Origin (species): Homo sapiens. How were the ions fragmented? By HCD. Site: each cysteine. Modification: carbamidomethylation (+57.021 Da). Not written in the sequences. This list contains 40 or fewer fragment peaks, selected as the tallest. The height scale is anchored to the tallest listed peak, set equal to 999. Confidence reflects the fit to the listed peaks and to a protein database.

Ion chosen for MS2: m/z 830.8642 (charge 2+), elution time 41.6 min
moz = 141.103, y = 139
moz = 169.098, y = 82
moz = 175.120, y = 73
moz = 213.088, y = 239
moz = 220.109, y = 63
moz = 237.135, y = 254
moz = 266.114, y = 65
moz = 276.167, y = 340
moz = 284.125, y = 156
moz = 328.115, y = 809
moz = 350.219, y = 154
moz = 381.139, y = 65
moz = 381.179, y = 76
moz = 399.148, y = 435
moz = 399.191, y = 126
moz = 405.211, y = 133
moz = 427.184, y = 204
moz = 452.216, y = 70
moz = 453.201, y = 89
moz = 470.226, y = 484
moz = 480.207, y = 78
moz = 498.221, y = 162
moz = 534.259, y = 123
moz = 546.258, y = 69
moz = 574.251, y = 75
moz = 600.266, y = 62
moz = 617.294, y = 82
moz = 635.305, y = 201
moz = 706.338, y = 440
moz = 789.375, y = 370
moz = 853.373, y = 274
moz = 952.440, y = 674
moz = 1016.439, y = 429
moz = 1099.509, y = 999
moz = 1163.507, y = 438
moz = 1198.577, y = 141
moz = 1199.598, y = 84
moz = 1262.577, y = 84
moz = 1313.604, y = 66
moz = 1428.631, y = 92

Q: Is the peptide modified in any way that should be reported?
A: Yep: oxidation on M8.

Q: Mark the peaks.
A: y_1+ +R at 175.12, y_2+ +T at 276.17, y_3+ +E at 405.21, y_4+ +E at 534.26, y_5+ +T at 635.31, y_6+ +A at 706.34, y_7+ +M[+15.9949] at 853.37, y_8+ +Y at 1016.44, y_9+ +F at 1163.51, y_10+ +V at 1262.58, b_2+ +AP at 169.10, b_3+ +D at 284.13, b_4+ +D at 399.15, b_5+ +V at 498.22, y_5-H2O+ at 617.29, y_7-CH4SO+ at 789.38, y_8-CH4SO+ at 952.44, y_9-CH4SO+ at 1099.51, y_10-CH4SO+ at 1198.58, y_11-CH4SO+ at 1313.60, y_12-CH4SO+ at 1428.63, b_3-H2O+ at 266.11, b_4-H2O+ at 381.14, b_5-H2O+ at 480.21, a_2+ at 141.10, a_5+ at 470.23, PD internal at 213.09, PDD internal at 328.12, PDDV internal at 427.18, PDDVF internal at 574.25

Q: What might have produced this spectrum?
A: APDDVFYM[+15.9949]ATEETR (very high)

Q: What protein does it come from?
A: Metastasis-associated protein MTA1 (MTA1, Q13330), residues 653 to 666.

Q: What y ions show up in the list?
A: y1, y2, y3, y4, y5, y6, y7, y8, y9 and y10.

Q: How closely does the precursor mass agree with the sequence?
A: theoretical_mz=830.8616; error=+3.1 ppm.